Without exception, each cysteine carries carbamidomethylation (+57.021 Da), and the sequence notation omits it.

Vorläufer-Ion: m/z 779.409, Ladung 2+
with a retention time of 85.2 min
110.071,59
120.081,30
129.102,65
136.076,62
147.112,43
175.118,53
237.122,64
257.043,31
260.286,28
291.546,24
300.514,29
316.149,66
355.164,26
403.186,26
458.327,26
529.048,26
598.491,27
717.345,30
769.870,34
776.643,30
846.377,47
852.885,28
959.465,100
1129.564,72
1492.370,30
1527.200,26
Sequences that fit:
* LSDLGILENQEQAK: high, 90%
Modifications: none | Elemental formula: C66H112N18O25 | Explained intensity: 39% | Backbone bonds with an ion: 6 of 13 | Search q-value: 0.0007 | From protein: Alcohol dehydrogenase iron-type/glycerol dehydrogenase GldA domain-containing protein (BATR1942_19750, A0ABM5M439) | Position in protein: 305-318 | Taxon: Bacillus atrophaeus | Neutral mass: 1556.803 Da | Order taken from the database: L1-D3, G5-I6, N9-A13
Ions assigned: 959.465 -> y_8, 1129.564 -> y_10, 316.149 -> b_3, 129.102 -> y_1-H2O, 846.377 -> y_7, 147.112 -> y_1, 717.345 -> y_6

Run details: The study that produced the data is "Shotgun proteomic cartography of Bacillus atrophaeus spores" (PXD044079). Sample organism: Bacillus atrophaeus ATCC 9372. Experimental condition: strain: ATCC 9372; material: spores; extract: SDS-PAGE single band, trypsin digest. The digest was prepared with trypsin. The instrument used was Q Exactive HF.